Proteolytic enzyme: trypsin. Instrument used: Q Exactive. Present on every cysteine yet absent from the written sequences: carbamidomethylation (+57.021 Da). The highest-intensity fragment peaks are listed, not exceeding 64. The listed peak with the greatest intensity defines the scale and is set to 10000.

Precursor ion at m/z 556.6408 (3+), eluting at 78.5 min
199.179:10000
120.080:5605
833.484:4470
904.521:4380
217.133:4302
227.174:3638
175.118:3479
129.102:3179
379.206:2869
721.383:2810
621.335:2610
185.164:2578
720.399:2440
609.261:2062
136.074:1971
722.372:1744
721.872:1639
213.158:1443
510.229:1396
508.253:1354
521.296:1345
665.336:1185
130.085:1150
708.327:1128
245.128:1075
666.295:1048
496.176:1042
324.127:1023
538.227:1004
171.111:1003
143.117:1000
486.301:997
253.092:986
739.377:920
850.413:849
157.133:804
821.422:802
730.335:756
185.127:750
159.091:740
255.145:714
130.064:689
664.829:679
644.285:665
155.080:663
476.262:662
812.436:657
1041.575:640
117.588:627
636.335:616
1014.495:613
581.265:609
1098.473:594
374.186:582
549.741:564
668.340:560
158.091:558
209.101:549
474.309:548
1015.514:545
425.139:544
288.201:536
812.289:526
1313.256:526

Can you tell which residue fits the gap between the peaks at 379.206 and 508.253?
Measured gap 129.047 versus residue mass 129.043: a match to glutamate (E).

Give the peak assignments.
imm. F: 120.080
LG-CO internal: 143.117
AL-CO internal: 157.133
y1-NH3: 158.091
LG internal: 171.111
y1: 175.118
AL internal: 185.127
LV-CO internal: 185.164
a2: 199.179
HA internal: 209.101
LV internal: 213.158
b2: 227.174
DH internal: 253.092
DHA internal: 324.127
y3: 379.206
GDDH internal: 425.139
y4: 508.253
y9^2: 521.296
y5: 621.335
y12^2: 664.829
y6: 720.399
y7: 833.484
y8: 904.521
y9: 1041.575

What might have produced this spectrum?
ILLGDDHALVLEGFR
Chance of being right: 0.99
Runners-up: none